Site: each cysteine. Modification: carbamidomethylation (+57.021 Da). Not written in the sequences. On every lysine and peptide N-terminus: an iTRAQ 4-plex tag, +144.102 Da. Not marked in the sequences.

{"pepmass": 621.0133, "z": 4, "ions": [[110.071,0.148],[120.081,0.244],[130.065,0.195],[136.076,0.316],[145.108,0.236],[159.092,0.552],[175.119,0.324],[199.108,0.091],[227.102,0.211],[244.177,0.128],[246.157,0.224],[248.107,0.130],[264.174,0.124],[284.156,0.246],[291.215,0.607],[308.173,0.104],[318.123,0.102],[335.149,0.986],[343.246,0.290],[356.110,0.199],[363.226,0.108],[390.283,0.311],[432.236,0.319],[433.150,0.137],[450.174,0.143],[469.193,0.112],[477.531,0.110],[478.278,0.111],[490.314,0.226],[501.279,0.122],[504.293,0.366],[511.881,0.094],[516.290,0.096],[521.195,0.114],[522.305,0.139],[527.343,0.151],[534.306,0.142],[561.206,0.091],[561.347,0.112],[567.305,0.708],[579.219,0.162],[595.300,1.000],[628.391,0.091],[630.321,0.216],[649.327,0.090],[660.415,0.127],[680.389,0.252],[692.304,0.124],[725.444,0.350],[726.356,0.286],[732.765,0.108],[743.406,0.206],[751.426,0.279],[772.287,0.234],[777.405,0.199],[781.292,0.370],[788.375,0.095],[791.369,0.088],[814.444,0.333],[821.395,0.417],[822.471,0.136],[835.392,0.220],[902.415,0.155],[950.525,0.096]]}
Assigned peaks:
175.119	y1
335.149	y2
450.174	y3
579.219	y4
692.304	y5
791.369	y6
732.765	y11^2
781.292	y12^2
246.157	b1
432.236	b2
595.300	b3
821.395	b5
318.123	y2-NH3
433.150	y3-NH3
561.206	y4-H2O
772.287	y12-H2O^2
567.305	a3
199.108	internal-PE-CO
227.102	internal-PE
136.076	Imm-Y
159.092	Imm-W
145.108	cleaved tag
Leading candidate: TWYPEVPSCQMEVLEDCR plus a calcium ion in place of two protons (+37.947 Da), site not determined
Estimated confidence: strong
Source protein: Zona pellucida sperm-binding protein 3 receptor (Zp3r, Q60736); Position in protein: 501-518; Protein's organism: Mus musculus

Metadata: The sample originates from Mus musculus. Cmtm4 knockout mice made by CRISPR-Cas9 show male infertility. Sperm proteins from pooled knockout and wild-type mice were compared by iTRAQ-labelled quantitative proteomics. Recorded for this sample: material: sperm; itraq mix: Cmtm4 knockout and wild type. Digestion enzyme: trypsin. The data come from Q Exactive.